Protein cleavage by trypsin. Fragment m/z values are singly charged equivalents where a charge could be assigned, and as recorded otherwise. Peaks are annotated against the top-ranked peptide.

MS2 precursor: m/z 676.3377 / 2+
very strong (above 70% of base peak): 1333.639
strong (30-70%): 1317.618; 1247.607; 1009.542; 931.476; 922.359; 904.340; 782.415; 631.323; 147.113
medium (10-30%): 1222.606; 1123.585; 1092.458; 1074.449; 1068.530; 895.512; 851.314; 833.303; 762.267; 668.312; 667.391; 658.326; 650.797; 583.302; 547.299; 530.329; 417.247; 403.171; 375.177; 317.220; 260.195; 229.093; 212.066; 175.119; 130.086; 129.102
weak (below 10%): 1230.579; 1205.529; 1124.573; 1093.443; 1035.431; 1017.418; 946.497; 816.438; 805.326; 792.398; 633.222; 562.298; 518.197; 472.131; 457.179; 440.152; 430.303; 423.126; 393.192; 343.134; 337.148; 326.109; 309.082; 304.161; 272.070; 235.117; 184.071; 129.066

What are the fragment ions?
175.119 [y1 +R], 304.161 [y2 +E], 417.247 [y3 +L], 530.329 [y4 +L], 667.391 [y5 +H], 782.415 [y6 +D], 1009.542 [y8 +NI], 1123.585 [y9 +N], 562.298 [y9²⁺], 229.093 [b2 +NN], 343.134 [b3 +N], 457.179 [b4 +N], 212.066 [b2-NH3], 326.109 [b3-NH3], 440.152 [b4-NH3], 805.326 [b7-NH3]

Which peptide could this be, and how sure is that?
NNNNIDHLLER
Est. probability: 99%

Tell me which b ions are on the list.
b2, b3 and b4.